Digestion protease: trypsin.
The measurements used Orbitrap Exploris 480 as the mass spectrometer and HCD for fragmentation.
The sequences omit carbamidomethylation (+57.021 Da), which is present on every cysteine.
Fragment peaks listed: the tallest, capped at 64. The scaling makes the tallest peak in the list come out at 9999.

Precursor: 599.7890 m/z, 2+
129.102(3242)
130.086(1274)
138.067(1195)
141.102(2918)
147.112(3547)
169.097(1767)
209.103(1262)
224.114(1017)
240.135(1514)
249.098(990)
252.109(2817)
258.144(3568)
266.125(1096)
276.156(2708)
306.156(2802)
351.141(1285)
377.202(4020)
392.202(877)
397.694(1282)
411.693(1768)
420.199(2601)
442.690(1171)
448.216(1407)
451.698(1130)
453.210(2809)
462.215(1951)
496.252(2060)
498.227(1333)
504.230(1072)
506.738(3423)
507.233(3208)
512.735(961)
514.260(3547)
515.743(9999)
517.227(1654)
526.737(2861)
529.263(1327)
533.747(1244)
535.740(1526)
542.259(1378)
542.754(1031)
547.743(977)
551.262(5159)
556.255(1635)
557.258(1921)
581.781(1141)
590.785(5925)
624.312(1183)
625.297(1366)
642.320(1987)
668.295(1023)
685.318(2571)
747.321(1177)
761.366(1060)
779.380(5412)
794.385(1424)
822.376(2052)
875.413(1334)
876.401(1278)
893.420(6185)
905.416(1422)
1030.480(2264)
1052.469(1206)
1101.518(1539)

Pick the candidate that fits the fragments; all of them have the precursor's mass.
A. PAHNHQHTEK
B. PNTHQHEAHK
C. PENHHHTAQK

Best fit: A
Ion types: b and y; matched: 21 for A, 5 for B and 5 for C.

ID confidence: very high
Annotation:
515.743	y8++
893.420	y7
590.785	prec-H2O++
779.380	y6
551.262	y9++
377.202	y3
258.144	y2-H2O
147.112	y1
514.260	y4
506.738	y8-H2O++
129.102	y1-H2O
507.233	y8-NH3++
141.102	a2
526.737	b9++
252.109	internal-HN
453.210	b8-H2O++
306.156	b3
276.156	y2
420.199	b4
685.318	b6
1030.480	y8
496.252	y4-H2O
822.376	b7
642.320	y5
462.215	b8++
557.258	b5
411.693	b7++
169.097	b2
517.227	internal-HNHQ
1101.518	y9
794.385	a7
905.416	b8-H2O
542.259	y9-H2O++
625.297	y5-NH3
875.413	y7-H2O
529.263	a5
876.401	y7-NH3
130.086	y1-NH3
209.103	internal-AH
1052.469	b9
624.312	y5-H2O
266.125	internal-HQ
504.230	internal-HQHT
761.366	y6-H2O
542.754	y9-NH3++
668.295	b6-NH3
224.114	internal-HN-CO
392.202	a4